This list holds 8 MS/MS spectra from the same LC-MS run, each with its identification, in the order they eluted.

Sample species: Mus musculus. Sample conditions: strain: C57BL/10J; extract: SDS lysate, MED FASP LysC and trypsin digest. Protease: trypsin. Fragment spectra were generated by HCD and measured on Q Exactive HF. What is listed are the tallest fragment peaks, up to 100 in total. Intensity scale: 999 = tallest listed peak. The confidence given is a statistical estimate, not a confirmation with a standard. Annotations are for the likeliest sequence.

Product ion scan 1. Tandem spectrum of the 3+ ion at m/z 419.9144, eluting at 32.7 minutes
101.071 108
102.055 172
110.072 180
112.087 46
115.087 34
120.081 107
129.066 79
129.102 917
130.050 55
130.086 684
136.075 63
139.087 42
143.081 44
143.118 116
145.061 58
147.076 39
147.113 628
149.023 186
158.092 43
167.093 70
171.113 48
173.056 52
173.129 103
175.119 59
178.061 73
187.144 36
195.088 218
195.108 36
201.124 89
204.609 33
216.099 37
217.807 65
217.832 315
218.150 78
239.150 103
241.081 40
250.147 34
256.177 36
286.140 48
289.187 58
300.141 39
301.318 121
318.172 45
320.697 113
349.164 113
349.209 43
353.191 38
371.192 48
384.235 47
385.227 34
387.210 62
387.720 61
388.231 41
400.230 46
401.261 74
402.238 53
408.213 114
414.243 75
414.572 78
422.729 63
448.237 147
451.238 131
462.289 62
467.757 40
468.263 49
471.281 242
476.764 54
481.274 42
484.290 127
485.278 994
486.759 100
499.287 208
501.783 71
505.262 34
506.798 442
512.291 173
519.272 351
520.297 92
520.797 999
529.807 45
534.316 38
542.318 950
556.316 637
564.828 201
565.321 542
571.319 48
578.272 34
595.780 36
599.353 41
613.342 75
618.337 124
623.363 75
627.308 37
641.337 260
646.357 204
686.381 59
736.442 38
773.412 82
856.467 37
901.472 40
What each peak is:
102.055: immonium E
112.087: immonium R-17
120.081: b2-17^2+
129.102: y1-18
130.086: y1-17
147.113: y1
201.124: y2-17
218.150: y2
239.150: b2-17
256.177: b2
289.187: y3
320.697: b5^2+
414.243: p-17^3+
476.764: b8-17^2+
484.290: b4
485.278: b8^2+
501.783: y9^2+
505.262: y5
520.797: b9^2+
556.316: b10^2+
571.319: y10-17^2+
623.363: b5-17
736.442: b6-17
Proposed peptide: VRLDRLSEAAK
P(correct): 0.99
PTMs: none
Cleavages seen: 7 of 10
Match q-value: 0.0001
Source protein: Neurofilament heavy polypeptide (Nefh, P19246)
Measured neutral mass: 1256.721 Da
Likely co-fragmented peptide: DGLAGASSHITTK, charge 3, m/z 419.88; its peaks: b2 173.056, b3 286.140, y3 349.209, y5 599.353, y6 686.381, y7 773.412, y9 901.472

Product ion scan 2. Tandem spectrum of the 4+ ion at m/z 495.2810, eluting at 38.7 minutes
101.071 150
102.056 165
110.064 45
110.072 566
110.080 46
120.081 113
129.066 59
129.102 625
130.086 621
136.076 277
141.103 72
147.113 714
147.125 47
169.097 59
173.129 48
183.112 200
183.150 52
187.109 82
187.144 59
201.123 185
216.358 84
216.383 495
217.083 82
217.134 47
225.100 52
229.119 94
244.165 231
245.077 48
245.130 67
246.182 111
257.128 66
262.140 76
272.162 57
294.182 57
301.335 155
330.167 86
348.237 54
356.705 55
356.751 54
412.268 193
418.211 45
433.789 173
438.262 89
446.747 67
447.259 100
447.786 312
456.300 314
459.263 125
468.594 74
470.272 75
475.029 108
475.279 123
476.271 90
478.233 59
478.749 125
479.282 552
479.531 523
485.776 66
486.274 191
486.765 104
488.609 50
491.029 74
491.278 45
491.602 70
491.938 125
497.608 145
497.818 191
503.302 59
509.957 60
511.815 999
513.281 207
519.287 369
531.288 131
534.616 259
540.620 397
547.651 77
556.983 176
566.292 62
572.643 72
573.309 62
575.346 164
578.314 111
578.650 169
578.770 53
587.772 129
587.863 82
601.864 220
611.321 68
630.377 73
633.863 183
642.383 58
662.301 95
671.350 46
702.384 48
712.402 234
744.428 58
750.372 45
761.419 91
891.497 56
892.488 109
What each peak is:
101.071: immonium Q
102.056: immonium E
110.072: immonium H
129.102: y1-18
130.086: y1-17
147.113: y1
246.182: y2
330.167: int. SEL
348.237: b6^2+
356.705: y6^2+
412.268: b7^2+
446.747: y8-64^2+
447.786: b8^2+
468.594: b12^3+
478.749: y8^2+
479.282: p-64^4+
479.531: p-64^4+ isotope
491.029: p-17^4+
491.278: p-17^4+ isotope
497.608: b13^3+
503.302: b9-17^2+
511.815: b9^2+
540.620: b14^3+
575.346: y5
578.314: b15^3+
578.650: b15^3+ isotope
633.863: b11^2+
702.384: b12^2+
712.402: y6
892.488: y8-64
Proposed peptide: RIRVGLQAQPM[+15.9949]HSELVK
P(correct): 0.99
PTMs: oxidation on M11
Cleavages seen: 10 of 16
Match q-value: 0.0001
Source protein: Ankyrin-2 (Ank2, Q8C8R3)
Measured neutral mass: 1977.095 Da

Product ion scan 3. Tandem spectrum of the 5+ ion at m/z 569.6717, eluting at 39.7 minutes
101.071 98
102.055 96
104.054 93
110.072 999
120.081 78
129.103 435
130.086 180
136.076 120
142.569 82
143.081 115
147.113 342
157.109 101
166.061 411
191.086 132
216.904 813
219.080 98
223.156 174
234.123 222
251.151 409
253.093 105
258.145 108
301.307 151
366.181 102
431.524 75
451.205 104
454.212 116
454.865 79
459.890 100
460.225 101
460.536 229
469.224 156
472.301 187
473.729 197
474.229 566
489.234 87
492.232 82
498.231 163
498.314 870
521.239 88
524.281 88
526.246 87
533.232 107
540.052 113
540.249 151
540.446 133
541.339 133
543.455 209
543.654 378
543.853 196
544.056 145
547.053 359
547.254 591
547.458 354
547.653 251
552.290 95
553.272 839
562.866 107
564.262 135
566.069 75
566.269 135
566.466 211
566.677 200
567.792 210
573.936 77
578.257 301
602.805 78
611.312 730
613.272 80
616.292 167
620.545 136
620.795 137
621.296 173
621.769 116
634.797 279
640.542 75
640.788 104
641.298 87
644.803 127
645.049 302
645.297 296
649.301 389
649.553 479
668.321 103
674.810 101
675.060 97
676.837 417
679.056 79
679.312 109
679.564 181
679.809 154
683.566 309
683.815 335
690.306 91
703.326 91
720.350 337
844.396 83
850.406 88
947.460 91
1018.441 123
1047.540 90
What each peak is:
101.071: immonium Q
102.055: immonium E
104.054: immonium M
110.072: immonium H
129.103: y1-18
130.086: y1-17
147.113: y1
223.156: a2
251.151: b2
258.145: y2-17
366.181: b3
469.224: b11^3+
498.231: b12^3+
524.281: y10^2+
547.053: y24^5+
547.254: y24^5+ isotope
547.458: y24^5+ 2nd isotope
547.653: y24^5+ 3rd isotope
564.262: y16^3+
566.069: p-18^5+
566.269: p-17^5+
566.466: p-17^5+ isotope
567.792: y11^2+
602.805: y12-17^2+
611.312: y12^2+
634.797: b10^2+
668.321: y13-17^2+
676.837: y13^2+
703.326: b11^2+
720.350: y14^2+
Proposed peptide: IHDLREQMMNHSMSSGSGSLRTNQK
P(correct): 0.90
PTMs: none
Cleavages seen: 11 of 24
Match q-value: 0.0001
Source protein: Disks large homolog 2 (Dlg2, Q91XM9)
Measured neutral mass: 2843.322 Da

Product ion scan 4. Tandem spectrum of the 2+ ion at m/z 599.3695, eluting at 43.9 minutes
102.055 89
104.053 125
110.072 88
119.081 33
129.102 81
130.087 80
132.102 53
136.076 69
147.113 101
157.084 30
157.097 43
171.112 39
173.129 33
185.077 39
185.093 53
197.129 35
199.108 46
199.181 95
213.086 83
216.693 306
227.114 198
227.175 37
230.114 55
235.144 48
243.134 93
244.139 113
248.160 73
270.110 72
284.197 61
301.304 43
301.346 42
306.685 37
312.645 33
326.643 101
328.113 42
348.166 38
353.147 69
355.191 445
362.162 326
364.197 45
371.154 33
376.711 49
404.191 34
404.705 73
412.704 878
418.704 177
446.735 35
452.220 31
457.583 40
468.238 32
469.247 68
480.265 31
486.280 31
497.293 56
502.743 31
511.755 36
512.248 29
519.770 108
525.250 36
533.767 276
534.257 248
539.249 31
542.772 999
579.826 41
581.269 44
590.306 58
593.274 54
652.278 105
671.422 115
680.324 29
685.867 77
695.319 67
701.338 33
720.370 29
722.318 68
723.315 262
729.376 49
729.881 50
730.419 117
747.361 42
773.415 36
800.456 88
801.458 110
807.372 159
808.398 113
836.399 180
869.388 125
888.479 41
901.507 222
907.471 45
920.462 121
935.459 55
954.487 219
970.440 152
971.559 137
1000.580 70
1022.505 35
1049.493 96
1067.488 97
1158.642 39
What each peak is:
129.102: y1-18
130.087: y1-17
147.113: y1
199.181: a2
227.175: b2
248.160: y2
284.197: b3
486.280: y10^2+
730.419: y7
801.458: y8
971.559: y10
Proposed peptide: ILGLAPSRAATK
P(correct): 0.90
PTMs: none
Cleavages seen: 6 of 11
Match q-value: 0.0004
Source protein: Calcium load-activated calcium channel (Tmco1, Q921L3)
Measured neutral mass: 1196.724 Da
Likely co-fragmented peptide: HRDGGEALVSPDGTVTEAPRTVK, charge 4, m/z 598.81; its peaks: b6 652.278, y6 671.422, b7 723.315, y7 800.456, b8 836.399, y8 901.507, y9 1000.580, b10 1022.505, y11 1158.642

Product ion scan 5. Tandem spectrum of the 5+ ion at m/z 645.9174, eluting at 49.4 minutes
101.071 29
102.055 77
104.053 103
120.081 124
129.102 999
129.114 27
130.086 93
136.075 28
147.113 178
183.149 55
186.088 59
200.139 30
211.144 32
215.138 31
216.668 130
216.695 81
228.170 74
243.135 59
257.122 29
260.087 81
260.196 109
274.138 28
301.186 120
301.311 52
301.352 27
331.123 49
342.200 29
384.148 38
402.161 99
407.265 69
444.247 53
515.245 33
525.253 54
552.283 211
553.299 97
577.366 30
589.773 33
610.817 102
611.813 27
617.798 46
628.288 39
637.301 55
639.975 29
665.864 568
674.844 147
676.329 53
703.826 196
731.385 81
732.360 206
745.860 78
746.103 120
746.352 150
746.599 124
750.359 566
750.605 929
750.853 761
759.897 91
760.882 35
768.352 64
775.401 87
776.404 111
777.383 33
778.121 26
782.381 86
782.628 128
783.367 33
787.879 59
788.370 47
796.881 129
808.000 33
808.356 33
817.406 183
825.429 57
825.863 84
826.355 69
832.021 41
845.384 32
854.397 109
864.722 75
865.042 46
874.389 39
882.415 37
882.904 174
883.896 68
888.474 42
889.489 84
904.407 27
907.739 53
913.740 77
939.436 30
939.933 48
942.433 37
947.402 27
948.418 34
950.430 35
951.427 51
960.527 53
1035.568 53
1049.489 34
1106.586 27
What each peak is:
101.071: immonium Q
102.055: immonium E
104.053: immonium M
120.081: immonium F
129.102: y1-18
129.114: immonium R
130.086: y1-17
147.113: y1
211.144: b2-17
228.170: b2
260.196: y2
407.265: y3
444.247: b12^3+
553.299: y9^2+
577.366: y5
610.817: y10^2+
665.864: b12^2+
674.844: y11^2+
731.385: b13^2+
732.360: y12^2+
759.897: b14^2+
787.879: y13-18^2+
788.370: y13-17^2+
796.881: y13^2+
817.406: b15^2+
845.384: b22^3+
854.397: y14^2+
874.389: y15-17^2+
882.904: y15^2+
939.436: b17^2+
939.933: b17^2+ isotope
948.418: y16^2+
960.527: y8-17
Proposed peptide: VKPPRPRAPESDMGDEDQDQERDAVFLK
P(correct): 0.99
PTMs: none
Cleavages seen: 14 of 27
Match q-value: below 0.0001
Source protein: Band 4.1-like protein 1 (Epb41l1, Q9Z2H5)
Measured neutral mass: 3224.551 Da

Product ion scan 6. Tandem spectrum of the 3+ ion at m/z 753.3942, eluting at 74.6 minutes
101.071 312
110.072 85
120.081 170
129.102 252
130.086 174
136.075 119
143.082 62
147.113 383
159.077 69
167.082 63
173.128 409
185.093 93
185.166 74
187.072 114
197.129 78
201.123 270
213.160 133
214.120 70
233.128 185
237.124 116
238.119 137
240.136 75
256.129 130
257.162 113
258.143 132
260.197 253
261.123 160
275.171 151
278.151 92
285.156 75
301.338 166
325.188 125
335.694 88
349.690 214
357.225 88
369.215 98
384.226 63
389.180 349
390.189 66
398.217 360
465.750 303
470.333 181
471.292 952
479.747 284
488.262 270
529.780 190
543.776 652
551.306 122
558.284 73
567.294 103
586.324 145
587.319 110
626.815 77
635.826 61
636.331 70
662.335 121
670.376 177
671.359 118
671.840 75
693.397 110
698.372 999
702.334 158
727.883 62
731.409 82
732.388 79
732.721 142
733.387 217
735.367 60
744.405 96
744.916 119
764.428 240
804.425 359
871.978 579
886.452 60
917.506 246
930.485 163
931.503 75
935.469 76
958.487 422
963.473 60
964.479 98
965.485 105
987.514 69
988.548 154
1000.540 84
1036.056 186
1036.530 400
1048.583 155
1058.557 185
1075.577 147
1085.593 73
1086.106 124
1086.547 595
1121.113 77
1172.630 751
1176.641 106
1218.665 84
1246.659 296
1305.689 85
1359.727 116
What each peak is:
101.071: immonium Q
110.072: immonium H
120.081: immonium F
129.102: y1-18
130.086: y1-17
136.075: immonium Y
147.113: y1
159.077: int. SA
167.082: int. PS-18
173.128: a2
185.093: int. PS
197.129: int. PV
201.123: b2
233.128: int. PY-28
238.119: int. PSA-18
256.129: int. PSA
257.162: y2-18
258.143: y2-17
261.123: int. PY
275.171: y2
325.188: int. PVQ
349.690: b6^2+
357.225: b3
369.215: int. PSAL
389.180: int. PYQ
398.217: b7^2+
471.292: y4
479.747: b8^2+
529.780: y10-17^2+
543.776: b9^2+
551.306: b5
586.324: y5
587.319: int. PSALAF
626.815: b11-18^2+
635.826: b11^2+
636.331: b11^2+ isotope
662.335: b12-18^2+
670.376: a6
698.372: b6
727.883: b13^2+
733.387: y6
804.425: y7
917.506: y8
958.487: b8
988.548: y9
1058.557: y10-17
1075.577: y10
1086.547: b9
1172.630: y11
Proposed peptide: TVRHGFPYQPSALAFDPVQK
P(correct): 0.99
PTMs: none
Cleavages seen: 16 of 19
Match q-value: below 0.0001
Source protein: Syntaxin-binding protein 5 (Stxbp5, Q8K400)
Measured neutral mass: 2257.161 Da

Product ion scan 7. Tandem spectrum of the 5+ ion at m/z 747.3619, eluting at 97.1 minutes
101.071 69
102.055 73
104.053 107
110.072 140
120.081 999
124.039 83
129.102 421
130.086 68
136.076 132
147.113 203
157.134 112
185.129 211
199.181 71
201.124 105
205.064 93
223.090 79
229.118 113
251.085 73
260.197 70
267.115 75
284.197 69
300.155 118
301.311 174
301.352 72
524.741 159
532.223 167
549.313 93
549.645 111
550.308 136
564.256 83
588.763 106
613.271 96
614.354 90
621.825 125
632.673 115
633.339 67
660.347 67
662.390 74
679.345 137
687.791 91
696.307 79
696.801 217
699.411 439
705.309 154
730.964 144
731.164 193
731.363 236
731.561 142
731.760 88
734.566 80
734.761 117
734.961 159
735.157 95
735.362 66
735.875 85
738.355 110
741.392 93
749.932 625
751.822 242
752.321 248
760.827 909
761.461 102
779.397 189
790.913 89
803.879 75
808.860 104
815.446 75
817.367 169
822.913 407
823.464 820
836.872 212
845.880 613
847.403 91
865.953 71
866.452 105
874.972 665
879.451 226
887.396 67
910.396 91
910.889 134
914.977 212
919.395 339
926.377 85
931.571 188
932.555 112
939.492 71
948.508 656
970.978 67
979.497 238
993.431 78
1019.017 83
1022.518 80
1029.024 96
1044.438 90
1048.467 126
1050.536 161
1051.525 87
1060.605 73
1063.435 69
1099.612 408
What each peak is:
101.071: immonium Q
102.055: a1
104.053: immonium M
110.072: immonium H
120.081: immonium F
129.102: y1-18
130.086: y1-17
147.113: y1
201.124: int. VE-28
205.064: int. GM[+15.9949]
223.090: int. FC-28
229.118: int. VE
251.085: int. FC
532.223: b9^2+
549.313: y14^3+
549.645: y14^3+ isotope
550.308: y9^2+
564.256: b15^3+
588.763: b10^2+
613.271: b16^3+
614.354: y10^2+
632.673: y16^3+
662.390: y11-17^2+
687.791: b12-18^2+
696.801: b12^2+
699.411: y12^2+
734.566: p-64^5+
734.761: p-64^5+ isotope
734.961: p-64^5+ 2nd isotope
735.157: p-64^5+ 3rd isotope
749.932: y13^2+
751.822: b13-18^2+
752.321: b13-17^2+
760.827: b13^2+
808.860: b14-17^2+
817.367: b14^2+
823.464: y14^2+
836.872: b15-18^2+
845.880: b15^2+
866.452: y15-17^2+
874.972: y15^2+
910.396: b16-18^2+
910.889: b16-17^2+
919.395: b16^2+
926.377: b8
939.492: y16-18^2+
948.508: y16^2+
1044.438: b18^2+
1050.536: y18^2+
1063.435: b9
1099.612: y9
Proposed peptide: EGSSHNWQHITDQIGM[+15.9949]FCFTGLKPEQVERLTK
P(correct): 0.90
PTMs: oxidation on M16
Cleavages seen: 15 of 31
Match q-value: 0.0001
Source protein: Aspartate aminotransferase, mitochondrial (Got2, P05202)
Measured neutral mass: 3731.773 Da

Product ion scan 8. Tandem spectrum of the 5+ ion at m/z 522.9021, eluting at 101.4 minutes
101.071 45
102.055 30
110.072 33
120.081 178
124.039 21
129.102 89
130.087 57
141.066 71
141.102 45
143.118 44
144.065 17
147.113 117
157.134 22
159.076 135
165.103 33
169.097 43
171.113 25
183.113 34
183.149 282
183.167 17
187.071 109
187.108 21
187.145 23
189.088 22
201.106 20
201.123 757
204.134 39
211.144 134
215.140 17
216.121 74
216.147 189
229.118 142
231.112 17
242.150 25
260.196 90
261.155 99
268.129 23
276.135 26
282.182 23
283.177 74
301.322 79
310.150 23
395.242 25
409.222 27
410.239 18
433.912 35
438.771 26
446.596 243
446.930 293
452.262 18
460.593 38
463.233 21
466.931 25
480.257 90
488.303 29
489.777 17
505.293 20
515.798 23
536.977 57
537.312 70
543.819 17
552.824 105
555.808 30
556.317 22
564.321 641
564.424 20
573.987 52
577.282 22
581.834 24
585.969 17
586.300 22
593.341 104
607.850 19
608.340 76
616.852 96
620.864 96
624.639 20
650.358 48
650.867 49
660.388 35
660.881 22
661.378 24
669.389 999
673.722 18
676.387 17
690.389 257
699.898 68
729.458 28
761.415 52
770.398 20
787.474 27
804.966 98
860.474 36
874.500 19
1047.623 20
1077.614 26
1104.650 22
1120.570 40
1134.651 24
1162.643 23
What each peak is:
101.071: immonium Q
110.072: immonium H
120.081: immonium F
129.102: y1-18
130.087: y1-17
143.118: a2
147.113: y1
171.113: b2
261.155: y2
409.222: b4
433.912: y11^3+
452.262: a5
466.931: y12^3+
480.257: b5
515.798: y9-17^2+
536.977: y14^3+
537.312: y14^3+ isotope
581.834: y10^2+
593.341: b6
650.358: y11^2+
690.389: b7
699.898: y12^2+
787.474: y7
804.966: y14^2+
860.474: y15-17^2+
874.500: b9
1047.623: y9
1162.643: y10
Proposed peptide: AVTHAIPALQPIVHDLFVLRGTNK
P(correct): 0.99
PTMs: none
Cleavages seen: 14 of 23
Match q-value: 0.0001
Source protein: Huntingtin (Htt, P42859)
Measured neutral mass: 2609.474 Da